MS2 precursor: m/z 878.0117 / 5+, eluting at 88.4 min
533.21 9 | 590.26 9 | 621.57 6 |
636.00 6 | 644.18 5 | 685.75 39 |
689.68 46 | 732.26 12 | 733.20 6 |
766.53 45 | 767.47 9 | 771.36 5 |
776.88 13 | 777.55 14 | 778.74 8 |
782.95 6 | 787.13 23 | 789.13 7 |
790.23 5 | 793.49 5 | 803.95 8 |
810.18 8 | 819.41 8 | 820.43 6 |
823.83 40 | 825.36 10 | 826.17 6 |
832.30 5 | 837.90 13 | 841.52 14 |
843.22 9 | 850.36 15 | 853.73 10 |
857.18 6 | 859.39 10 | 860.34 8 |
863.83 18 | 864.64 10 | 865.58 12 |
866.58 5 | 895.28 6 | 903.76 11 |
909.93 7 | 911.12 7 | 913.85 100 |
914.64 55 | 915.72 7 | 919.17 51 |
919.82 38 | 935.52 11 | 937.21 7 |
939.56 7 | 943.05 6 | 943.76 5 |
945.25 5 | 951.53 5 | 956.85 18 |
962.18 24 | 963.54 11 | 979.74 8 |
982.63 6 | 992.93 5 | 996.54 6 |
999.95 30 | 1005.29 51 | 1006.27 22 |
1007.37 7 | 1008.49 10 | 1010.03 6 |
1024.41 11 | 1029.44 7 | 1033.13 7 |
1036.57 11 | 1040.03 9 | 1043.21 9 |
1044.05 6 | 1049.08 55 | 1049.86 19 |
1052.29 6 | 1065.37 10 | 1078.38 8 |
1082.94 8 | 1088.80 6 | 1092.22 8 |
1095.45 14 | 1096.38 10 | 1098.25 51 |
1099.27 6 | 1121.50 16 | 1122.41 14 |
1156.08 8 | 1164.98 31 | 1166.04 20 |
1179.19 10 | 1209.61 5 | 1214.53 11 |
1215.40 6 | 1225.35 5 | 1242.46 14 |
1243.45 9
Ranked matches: {"LNEIDFYEAFMEEPM[Oxidation]TIPDKPNSEEEIVSFVEEHRR": 0.55, "LNEIDFYEAFM[Oxidation]EEPMTIPDKPNSEEEIVSFVEEHRR": 0.35}
Same sequence; the site is what is uncertain.
Measured neutral mass: 4385.022 Da
Peak labels (first sequence):
* 732.26 = b6
* 733.20 = b6 M+1
* 766.53 = y19³⁺
* 825.36 = y6
* 826.17 = y6 M+1
* 895.28 = b7
* 919.17 = y23³⁺
* 1005.29 = y25³⁺
* 1024.41 = b8
* 1049.08 = y26³⁺
* 1095.45 = b9
* 1096.38 = b9 M+1
* 1098.25 = y27³⁺
* 1164.98 = y29³⁺
* 1242.46 = b10
* 1243.45 = b10 M+1

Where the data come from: Protein digestion was performed with trypsin. The method of fragmentation was CID. The fragment scans are low resolution (about ±0.5 m/z).